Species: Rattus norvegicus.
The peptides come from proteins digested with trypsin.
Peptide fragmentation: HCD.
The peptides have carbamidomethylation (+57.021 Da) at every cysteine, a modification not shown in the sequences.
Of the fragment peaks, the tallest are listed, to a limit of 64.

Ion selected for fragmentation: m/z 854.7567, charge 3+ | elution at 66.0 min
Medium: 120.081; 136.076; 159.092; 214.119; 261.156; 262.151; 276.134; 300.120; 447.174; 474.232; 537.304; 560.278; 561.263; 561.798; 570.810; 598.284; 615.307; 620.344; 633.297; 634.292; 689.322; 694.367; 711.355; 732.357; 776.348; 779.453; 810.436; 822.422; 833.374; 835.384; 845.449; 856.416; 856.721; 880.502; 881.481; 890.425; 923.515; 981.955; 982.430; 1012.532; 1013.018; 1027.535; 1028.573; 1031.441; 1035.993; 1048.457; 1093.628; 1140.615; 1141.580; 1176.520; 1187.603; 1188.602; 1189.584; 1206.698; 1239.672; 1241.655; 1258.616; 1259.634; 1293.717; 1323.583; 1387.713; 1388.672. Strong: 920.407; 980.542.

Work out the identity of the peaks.
120.081: Imm-F, 262.151: y2, 300.120: internal-SPD, 474.232: y4, 561.263: y5, 561.798: b11-H2O^2, 570.810: b11^2, 620.344: b12^2, 689.322: y6, 776.348: y7, 833.374: y8, 920.407: y9, 1031.441: y10-NH3, 1048.457: y10, 1140.615: b11, 1176.520: y11, 1189.584: y22^2, 1239.672: b12, 1323.583: y12

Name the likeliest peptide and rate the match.
SPLPHPEPLTAVFQQSGSQSPDSR (firm)

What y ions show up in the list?
y2, y4, y5, y6, y7, y8, y9, y10, y11, y12 and y22.

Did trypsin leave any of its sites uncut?
None were missed.

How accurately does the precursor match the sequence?
From the calculated m/z, 854.7576, an error of -1.1 ppm follows.

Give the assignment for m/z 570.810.
m/z 570.810 is labelled b11^2, which refers to the first 11 residues (SPLPHPEPLTA), charge 2+.